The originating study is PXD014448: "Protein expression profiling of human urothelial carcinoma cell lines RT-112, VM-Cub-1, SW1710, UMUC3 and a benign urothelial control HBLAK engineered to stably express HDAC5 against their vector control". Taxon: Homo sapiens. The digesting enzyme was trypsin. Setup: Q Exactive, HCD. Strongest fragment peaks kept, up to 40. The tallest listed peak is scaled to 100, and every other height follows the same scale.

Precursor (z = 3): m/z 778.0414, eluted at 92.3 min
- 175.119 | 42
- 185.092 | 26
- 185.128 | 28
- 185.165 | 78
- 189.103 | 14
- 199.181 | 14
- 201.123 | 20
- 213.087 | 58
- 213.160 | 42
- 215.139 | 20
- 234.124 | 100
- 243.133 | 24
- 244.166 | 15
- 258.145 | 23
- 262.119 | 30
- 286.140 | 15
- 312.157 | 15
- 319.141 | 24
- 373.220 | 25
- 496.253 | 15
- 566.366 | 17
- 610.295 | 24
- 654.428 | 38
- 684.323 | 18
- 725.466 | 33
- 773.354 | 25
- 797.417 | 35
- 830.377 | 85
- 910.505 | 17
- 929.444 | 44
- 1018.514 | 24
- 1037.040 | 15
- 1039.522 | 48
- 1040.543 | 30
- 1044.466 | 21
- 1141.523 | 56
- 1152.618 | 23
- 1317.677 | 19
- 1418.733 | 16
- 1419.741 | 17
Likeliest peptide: ALIESGLGTDFSPDVGYNGYTR (fairly high, 90%)
Modified residues: none
Chemical formula: C103H154N26O36
Precursor error: +0.2 ppm
Explained intensity: 31%
Backbone bonds with an ion: 9 of 21
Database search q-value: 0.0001
Protein match: Presequence protease, mitochondrial (PITRM1, Q5JRX3)
Residues: 364-385
Protein's organism: Homo sapiens
Measured neutral mass: 2331.102 Da
Order not shown by the fragments: A1-L2, I3-S12, G19-T21
Assigned peaks:
m/z 830.377: y(7)
m/z 1141.523: y(10)
m/z 929.444: y(8)
m/z 175.119: y(1)
m/z 185.128: b(2)
m/z 773.354: y(6)
m/z 610.295: y(5)
m/z 258.145: internal SGL
m/z 1044.466: y(9)
m/z 312.157: internal PDV
m/z 496.253: y(4)